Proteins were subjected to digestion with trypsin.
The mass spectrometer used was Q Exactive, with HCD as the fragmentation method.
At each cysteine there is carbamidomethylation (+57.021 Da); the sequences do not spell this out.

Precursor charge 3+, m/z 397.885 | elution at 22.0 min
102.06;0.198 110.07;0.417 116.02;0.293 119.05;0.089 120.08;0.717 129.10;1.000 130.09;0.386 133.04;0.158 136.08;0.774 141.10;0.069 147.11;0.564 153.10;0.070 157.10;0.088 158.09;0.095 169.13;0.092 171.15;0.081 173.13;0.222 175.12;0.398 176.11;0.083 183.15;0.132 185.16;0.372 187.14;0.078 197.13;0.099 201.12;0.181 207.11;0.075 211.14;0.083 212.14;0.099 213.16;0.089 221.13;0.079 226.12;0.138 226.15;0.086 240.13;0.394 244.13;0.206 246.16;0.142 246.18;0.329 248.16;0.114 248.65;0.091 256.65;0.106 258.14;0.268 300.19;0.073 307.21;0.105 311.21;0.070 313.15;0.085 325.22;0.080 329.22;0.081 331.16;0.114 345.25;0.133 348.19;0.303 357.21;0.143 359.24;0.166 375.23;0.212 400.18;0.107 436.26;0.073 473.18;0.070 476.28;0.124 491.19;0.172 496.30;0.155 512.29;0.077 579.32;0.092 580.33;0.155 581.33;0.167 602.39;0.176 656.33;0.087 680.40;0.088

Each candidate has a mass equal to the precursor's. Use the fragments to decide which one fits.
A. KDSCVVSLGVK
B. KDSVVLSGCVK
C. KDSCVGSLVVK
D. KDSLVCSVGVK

Answer: C
Looking at matched b and y ions, we get 6 for A, 4 for B, 8 for C and 4 for D.

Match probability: 99%
Ions assigned: 147.11 (y1); 246.18 (y2); 345.25 (y3); 173.13 (y3(2+)); 602.39 (y6); 244.13 (b2); 331.16 (b3); 491.19 (b4); 129.10 (y1-18); 130.09 (y1-17); 226.12 (b2-18); 313.15 (b3-18); 473.18 (b4-18); 240.13 (int GSL-18); 258.14 (int GSL); 300.19 (int SLV); 357.21 (int VGSL); 133.04 (imm C(cam))